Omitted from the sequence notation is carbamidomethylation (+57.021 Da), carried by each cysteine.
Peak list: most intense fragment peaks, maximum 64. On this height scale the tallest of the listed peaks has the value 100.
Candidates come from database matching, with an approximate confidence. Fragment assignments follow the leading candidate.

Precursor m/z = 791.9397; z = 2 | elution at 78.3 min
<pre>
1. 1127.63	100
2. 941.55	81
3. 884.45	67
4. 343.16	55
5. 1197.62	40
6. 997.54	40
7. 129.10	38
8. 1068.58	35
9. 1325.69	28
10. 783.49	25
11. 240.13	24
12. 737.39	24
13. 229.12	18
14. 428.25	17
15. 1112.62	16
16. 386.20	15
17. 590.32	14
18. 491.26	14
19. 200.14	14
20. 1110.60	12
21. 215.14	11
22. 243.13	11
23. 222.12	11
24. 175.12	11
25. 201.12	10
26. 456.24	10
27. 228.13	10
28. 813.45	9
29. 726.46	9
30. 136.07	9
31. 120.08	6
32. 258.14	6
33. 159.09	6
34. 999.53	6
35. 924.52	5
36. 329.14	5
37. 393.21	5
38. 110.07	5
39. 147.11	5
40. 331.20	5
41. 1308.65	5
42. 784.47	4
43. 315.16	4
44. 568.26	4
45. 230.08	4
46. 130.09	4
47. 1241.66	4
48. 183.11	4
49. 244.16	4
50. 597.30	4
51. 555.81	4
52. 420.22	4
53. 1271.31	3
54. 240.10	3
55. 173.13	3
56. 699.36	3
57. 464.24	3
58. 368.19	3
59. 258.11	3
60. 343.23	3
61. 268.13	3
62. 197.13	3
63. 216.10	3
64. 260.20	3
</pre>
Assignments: {"y1 +K": 147.11, "y3 +PV": 343.23, "y7": 726.46, "y8 +G": 783.49, "y10 +GT": 941.55, "y11 +W": 1127.63, "b2 +LD": 229.12, "b3 +N": 343.16, "b4 +I": 456.24, "y1-H2O": 129.10, "y1-NH3": 130.09, "y10-NH3": 924.52, "y11-NH3": 1110.60, "y11-NH3^2": 555.81, "a2": 201.12, "a3": 315.16, "a4": 428.25, "int. GTG": 216.10, "int. GGI": 228.13, "imm(W)": 159.09}
Putative peptide: LDNIWGTGGGIRPVK
ID confidence: 99%
Chemical formula: C71H115N21O20
Theoretical neutral mass: 1581.8627 Da
Precursor error: +1.3 ppm
Explained intensity: 46%
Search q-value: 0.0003
Precursor neutral mass: 1581.865 Da
Order taken from the database: L1-D2, G6-T7, G9-R12, P13-V14
Looks chimeric with: EKQEAIFFVAGTSR/2 at m/z 791.91, with y1 175.12, b2 258.14, b3 386.20, y4 420.22, y5 491.26, y6 590.32, y7 737.39, y8 884.45, y9 997.54, y10 1068.58, y11 1197.62

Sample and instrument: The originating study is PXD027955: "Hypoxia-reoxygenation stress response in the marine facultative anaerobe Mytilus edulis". Sample organism: Mytilus edulis. The sample: material: digestive gland mitochondria; extract: phosphoprotein enrichment; treatment: normoxic control. Cleavage enzyme: trypsin. Instrument of acquisition: Q Exactive.